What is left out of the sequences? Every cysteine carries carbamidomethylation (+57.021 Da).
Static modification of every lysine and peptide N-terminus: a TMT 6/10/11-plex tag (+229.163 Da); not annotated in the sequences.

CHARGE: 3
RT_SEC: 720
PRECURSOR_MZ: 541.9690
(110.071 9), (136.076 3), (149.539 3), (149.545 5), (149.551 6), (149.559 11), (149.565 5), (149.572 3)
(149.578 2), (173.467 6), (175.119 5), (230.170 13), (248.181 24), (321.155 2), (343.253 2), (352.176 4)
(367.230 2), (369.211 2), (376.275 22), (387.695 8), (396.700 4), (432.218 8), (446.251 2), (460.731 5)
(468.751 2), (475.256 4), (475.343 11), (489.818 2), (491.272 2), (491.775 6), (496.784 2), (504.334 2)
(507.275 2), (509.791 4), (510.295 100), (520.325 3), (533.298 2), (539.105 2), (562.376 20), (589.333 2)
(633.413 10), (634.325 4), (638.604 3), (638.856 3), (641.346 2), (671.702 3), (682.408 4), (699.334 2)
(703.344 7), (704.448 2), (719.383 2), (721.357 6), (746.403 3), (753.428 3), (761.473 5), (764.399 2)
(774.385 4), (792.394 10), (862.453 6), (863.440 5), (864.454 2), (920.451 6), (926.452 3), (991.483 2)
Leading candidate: STSESAAGAASVK
P(correct): 99%
Other contenders: -
Monoisotopic mass: 1622.8881 Da | Precursor mass error: -1.8 ppm | Explained intensity: 29% | Organism: Chaetomium thermophilum | Precursor neutral mass: 1622.885 Da | Order taken from the database: S1-E4
Marked peaks:
376.275 y1
562.376 y3
230.170 whole tag
475.343 y2
633.413 y4
792.394 b6
703.344 b5-H2O
920.451 b8
721.357 b5
761.473 y6
634.325 b4
774.385 b6-H2O
991.483 b9
704.448 y5
764.399 a6

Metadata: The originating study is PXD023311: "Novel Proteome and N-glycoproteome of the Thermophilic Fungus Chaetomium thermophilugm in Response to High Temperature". The sample was taken from Thermochaetoides thermophila. Experimental condition: strain: CGMCC 3.17990; material: mycelium; medium: CCM medium; time: 3 days growth; temperature: 30, 50 and 55 °C mixed in one TMT set; fraction: 15. Proteins were proteolysed with trypsin. Spectra were acquired by HCD fragmentation; the instrument was Q Exactive Plus.